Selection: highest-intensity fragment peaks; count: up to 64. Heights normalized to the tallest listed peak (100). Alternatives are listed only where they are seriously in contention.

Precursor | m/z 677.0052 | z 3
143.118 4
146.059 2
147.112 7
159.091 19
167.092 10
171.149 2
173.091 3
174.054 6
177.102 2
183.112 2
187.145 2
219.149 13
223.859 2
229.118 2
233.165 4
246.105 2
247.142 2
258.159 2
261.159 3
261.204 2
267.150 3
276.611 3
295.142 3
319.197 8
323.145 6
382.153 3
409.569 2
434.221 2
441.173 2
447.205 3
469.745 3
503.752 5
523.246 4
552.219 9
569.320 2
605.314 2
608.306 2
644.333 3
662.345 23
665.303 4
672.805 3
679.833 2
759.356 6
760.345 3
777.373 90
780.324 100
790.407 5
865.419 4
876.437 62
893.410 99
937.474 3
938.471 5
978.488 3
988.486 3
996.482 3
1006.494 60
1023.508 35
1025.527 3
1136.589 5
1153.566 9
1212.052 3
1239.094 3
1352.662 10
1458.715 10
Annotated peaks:
147.112	y1
319.197	y3
662.345	y7
777.373	y8
876.437	y9
1023.508	y10
1136.589	y11
323.145	b2
552.219	b4
276.611	b4(2+)
665.303	b5
780.324	b6
893.410	b7
447.205	b7(2+)
1006.494	b8
503.752	b8(2+)
1153.566	b9
644.333	y7-H2O
759.356	y8-H2O
760.345	y8-NH3
382.153	b6-NH3(2+)
988.486	b8-H2O
167.092	a1
865.419	a7
173.091	internal-TA
219.149	internal-FV-CO
229.118	internal-LD
233.165	internal-LF-CO
247.142	internal-FV
261.159	internal-LF
Top candidate: H[Carbamidomethyl]QDNLDLLFVDGNTATAK
Confidence: low
Not ruled out: [Carbamidomethyl]-HQDNLDLLFVDGNTATAK, very low

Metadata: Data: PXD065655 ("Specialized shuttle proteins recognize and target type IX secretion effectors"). Material from Flavobacterium johnsoniae was analysed. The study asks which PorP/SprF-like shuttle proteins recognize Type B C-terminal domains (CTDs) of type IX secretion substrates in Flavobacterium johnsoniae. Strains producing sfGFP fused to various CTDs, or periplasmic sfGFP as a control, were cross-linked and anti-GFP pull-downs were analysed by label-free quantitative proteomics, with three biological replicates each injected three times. Recorded for this sample: strain: CJ1827 (streptomycin-resistant derivative of ATCC 17061); material: cell lysate; medium: Casitone Yeast Extract (CYE); extract: anti-GFP co-immunoprecipitation after DSSO cross-linking. For digestion, trypsin was used. The mass spectrometer used for acquisition was Q Exactive Plus. The software merged each recognised isotope cluster into one peak at charge 1.